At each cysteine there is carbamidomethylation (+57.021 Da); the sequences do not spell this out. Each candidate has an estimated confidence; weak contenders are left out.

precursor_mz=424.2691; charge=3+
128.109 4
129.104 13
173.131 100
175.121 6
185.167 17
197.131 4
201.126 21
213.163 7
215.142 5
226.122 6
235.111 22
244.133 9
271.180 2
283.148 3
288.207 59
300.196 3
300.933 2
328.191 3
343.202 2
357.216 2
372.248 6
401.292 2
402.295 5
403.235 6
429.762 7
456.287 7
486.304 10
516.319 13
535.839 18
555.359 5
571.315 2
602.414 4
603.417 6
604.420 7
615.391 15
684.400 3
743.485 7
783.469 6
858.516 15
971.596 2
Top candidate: SIVLDKVIDLR (99%)
Modified residues: none; Monoisotopic mass: 1269.7656 Da; Precursor error: +15.6 ppm; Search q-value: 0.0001; Protein match: Helix-turn-helix domain-containing protein (RAK27_00650, A0AAW9JKU5); Organism: Carnobacterium maltaromaticum; Order not shown by the fragments: S1-I2
Marked peaks:
| m/z | ion |
|---|---|
| 173.131 | a2 |
| 288.207 | y2 |
| 201.126 | b2 |
| 535.839 | y9++ |
| 185.167 | int(IV-CO) |
| 615.391 | y5 |
| 858.516 | y7 |
| 516.319 | y4 |
| 486.304 | y8++ |
| 244.133 | int(DK) |
| 743.485 | y6 |
| 213.163 | int(IV) |
| 456.287 | int(VLDK) |
| 429.762 | y7++ |
| 175.121 | y1 |
| 372.248 | y6++ |
| 403.235 | y3 |
| 300.196 | b3 |
| 328.191 | int(VLD) |
| 343.202 | int(DKV) |
| 357.216 | int(LDK) |
| 971.596 | y8 |
| 271.180 | y2-NH3 |

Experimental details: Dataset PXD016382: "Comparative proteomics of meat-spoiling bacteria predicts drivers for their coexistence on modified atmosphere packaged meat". Protein cleavage by trypsin. The peptide ions were fragmented by HCD; the mass spectrometer was Q Exactive HF-X.